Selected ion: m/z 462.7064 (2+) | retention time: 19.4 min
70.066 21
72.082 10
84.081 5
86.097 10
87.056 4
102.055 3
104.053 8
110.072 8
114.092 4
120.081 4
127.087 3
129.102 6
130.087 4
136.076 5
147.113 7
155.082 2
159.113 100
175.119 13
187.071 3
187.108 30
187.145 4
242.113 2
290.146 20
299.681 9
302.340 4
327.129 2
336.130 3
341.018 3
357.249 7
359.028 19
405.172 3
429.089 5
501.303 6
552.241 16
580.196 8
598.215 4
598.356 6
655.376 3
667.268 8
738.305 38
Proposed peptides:
1. SVADFDDR: near certain
Elemental formula: C38H57N11O16
Theoretical neutral mass: 923.3985 Da
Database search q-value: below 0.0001
Protein match: Alpha-7.2 giardin (QR46_4330, A0A132NNN3)
Location: 24-31
Precursor neutral mass: 923.398 Da
Fragment matches:
70.066 21 unknown
72.082 10 Imm-V
84.081 5 unknown
86.097 10 unknown
87.056 4 unknown
102.055 3 unknown
104.053 8 unknown
110.072 8 unknown
114.092 4 unknown
120.081 4 Imm-F
127.087 3 unknown
129.102 6 unknown
130.087 4 unknown
136.076 5 unknown
147.113 7 unknown
155.082 2 unknown
159.113 100 a2
175.119 13 y1
187.071 3 int AD
187.108 30 b2
187.145 4 unknown
242.113 2 unknown
290.146 20 y2
299.681 9 unknown
302.340 4 unknown
327.129 2 unknown
336.130 3 unknown
341.018 3 unknown
357.249 7 unknown
359.028 19 unknown
405.172 3 y3
429.089 5 unknown
501.303 6 unknown
552.241 16 y4
580.196 8 unknown
598.215 4 unknown
598.356 6 unknown
655.376 3 unknown
667.268 8 y5
738.305 38 y6
Probably co-isolated: ESHEDMGPGSPLK, charge 3, m/z 461.88; its peaks: y1 147.113, y3 357.249, y5 501.303, y6 598.356, y7 655.376

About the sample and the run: The biological material was derived from Giardia duodenalis assemblage B. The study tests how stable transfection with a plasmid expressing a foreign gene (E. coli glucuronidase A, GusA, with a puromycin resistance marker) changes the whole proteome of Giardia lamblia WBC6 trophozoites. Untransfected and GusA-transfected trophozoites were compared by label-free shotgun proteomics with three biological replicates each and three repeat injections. Experimental condition: strain: WBC6; material: trophozoites; genotype: wild type (untransfected); medium: modified TYI-S-33. Digestion was done with trypsin. The mass spectrometer used was Q Exactive HF, with HCD as the fragmentation method.